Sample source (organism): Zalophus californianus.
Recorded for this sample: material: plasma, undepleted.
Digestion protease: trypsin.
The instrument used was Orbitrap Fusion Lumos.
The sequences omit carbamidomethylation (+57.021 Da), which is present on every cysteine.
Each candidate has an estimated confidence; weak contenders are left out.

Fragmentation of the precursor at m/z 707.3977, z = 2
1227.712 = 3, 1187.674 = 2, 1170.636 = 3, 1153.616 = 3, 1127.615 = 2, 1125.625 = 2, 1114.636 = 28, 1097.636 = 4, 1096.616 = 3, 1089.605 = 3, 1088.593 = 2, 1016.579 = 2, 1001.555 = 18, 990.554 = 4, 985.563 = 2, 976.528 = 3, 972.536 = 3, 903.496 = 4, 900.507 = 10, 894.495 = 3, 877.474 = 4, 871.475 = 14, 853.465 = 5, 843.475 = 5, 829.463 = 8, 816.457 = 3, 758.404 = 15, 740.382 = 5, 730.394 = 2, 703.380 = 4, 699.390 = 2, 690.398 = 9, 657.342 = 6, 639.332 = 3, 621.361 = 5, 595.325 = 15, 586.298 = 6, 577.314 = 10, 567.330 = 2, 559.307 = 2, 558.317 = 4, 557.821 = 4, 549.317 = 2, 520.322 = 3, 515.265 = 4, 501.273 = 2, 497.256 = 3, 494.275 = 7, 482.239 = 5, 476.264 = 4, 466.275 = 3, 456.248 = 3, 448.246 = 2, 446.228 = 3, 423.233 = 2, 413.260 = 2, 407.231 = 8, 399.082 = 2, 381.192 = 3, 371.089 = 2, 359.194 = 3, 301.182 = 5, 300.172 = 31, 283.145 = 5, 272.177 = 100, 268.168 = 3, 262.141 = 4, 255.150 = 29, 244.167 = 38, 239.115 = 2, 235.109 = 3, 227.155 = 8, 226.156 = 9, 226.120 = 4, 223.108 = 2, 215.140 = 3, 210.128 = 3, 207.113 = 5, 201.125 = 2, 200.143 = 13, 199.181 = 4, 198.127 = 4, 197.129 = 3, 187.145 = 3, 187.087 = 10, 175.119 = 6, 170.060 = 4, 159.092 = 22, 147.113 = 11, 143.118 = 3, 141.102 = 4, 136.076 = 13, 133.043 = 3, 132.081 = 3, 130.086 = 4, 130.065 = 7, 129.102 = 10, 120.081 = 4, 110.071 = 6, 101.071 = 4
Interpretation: WILTAAHTLYPK - 0.95
Theoretical neutral mass: 1412.7816 Da
Explained intensity: 53%
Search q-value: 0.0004
Order taken from the database: A6-H7
Annotation: Imm-H (110.071); y1-H2O (129.102); y1-NH3 (130.086); Imm-Y (136.076); y1 (147.113); Imm-W (159.092); LT-CO internal (187.145); LT-H2O internal (197.129); LT internal (215.140); y2-H2O (226.156); HT internal (239.115); y2 (244.167); a2 (272.177); b2 (300.172); TAAH internal (381.192); y3 (407.231); b3 (413.260); y9²⁺ (501.273); HTLY internal (515.265); y4 (520.322); y10-NH3²⁺ (549.317); y10²⁺ (557.821); b5-H2O (567.330); y5 (621.361); y7 (829.463); b8 (894.495); y8 (900.507); y9 (1001.555); y10-H2O (1096.616); y10 (1114.636); b10 (1170.636); y11 (1227.712)